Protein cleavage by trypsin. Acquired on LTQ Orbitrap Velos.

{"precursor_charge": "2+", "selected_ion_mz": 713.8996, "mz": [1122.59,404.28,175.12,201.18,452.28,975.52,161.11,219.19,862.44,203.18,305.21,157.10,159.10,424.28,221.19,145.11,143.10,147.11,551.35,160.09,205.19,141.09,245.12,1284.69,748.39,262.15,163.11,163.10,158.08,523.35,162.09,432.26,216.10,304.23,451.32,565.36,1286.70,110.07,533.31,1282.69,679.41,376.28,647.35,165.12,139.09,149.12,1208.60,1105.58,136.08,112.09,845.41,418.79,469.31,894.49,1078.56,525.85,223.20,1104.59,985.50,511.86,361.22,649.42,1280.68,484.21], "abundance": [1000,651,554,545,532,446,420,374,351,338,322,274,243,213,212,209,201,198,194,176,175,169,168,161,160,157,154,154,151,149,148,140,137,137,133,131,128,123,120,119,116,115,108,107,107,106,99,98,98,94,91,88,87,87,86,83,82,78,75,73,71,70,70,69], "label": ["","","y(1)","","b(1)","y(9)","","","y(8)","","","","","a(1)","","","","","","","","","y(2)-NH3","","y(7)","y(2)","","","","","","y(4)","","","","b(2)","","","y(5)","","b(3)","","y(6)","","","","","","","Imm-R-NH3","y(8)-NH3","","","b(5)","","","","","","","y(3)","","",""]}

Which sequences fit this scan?
(+304.21)-FLNTNTAVSR (prob. 0.99)

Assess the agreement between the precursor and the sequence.
Calculation gives m/z 713.9014, hence an error of -2.5 ppm.